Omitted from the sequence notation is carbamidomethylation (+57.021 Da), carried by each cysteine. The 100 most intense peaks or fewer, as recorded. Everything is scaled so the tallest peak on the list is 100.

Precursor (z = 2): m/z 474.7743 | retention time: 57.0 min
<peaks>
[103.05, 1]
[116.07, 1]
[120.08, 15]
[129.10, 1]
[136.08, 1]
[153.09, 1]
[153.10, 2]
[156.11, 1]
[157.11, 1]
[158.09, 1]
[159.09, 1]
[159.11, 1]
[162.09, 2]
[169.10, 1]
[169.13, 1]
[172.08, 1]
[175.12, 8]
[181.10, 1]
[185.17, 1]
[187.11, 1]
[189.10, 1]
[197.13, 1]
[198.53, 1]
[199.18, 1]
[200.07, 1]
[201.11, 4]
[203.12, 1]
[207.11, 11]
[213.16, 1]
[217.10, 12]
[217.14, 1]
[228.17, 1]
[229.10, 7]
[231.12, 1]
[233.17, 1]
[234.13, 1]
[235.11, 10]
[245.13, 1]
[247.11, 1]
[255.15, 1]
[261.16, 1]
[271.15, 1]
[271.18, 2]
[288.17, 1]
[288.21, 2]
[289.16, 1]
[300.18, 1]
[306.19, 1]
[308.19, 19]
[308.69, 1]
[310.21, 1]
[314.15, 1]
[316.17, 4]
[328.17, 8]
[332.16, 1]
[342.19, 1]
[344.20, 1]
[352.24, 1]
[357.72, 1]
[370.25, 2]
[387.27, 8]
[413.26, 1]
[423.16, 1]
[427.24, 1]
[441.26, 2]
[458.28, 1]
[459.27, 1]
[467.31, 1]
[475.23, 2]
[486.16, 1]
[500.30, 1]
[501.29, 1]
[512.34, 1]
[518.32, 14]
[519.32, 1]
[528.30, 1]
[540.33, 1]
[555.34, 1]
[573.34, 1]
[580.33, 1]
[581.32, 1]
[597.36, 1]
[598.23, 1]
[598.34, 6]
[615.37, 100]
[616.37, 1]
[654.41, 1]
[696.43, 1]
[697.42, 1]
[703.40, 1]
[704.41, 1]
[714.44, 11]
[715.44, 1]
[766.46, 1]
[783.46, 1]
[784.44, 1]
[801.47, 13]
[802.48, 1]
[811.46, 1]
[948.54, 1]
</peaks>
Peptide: FSVPMVLR
Est. probability: 0.99
Runners-up: none close
Modifications: none
Precursor error: +8.2 ppm
Share of listed intensity explained: 93%
Bond coverage: 7 of 7
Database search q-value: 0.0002
Observed mass: 947.534 Da
Order not fixed by the main ion series: none
Peak labels: immonium F = 120.08, y1-H2O = 157.11, y1-NH3 = 158.09, int(SV-CO) = 159.11, int(SV-H2O) = 169.10, int(VP-CO) = 169.13, y1 = 175.12, int(VL-CO) = 185.17, int(SV) = 187.11, int(VP) = 197.13, int(PM-CO) = 201.11, int(MV-CO) = 203.12, a2 = 207.11, int(VL) = 213.16, b2-H2O = 217.10, int(PM) = 229.10, int(MV) = 231.12, b2 = 235.11, y2-NH3 = 271.18, y2 = 288.21, a3 = 306.19, y5^2 = 308.19, y5^2 isotope = 308.69, b3-H2O = 316.17, int(VPM) = 328.17, int(MVL) = 344.20, y6^2 = 357.72, y3-NH3 = 370.25, y3 = 387.27, int(VPMV) = 427.24, int(PMVL) = 441.26, y4-H2O = 500.30, y4-NH3 = 501.29, y4 = 518.32, y4 isotope = 519.32, y5-NH3 = 598.34, y5 = 615.37, y5 isotope = 616.37, y6-NH3 = 697.42, y6 = 714.44, y6 isotope = 715.44, y7-H2O = 783.46, y7-NH3 = 784.44, y7 = 801.47, y7 isotope = 802.48, parent = 948.54

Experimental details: The peptides result from digestion with trypsin. Which instrument and fragmentation? Orbitrap Fusion Lumos and HCD.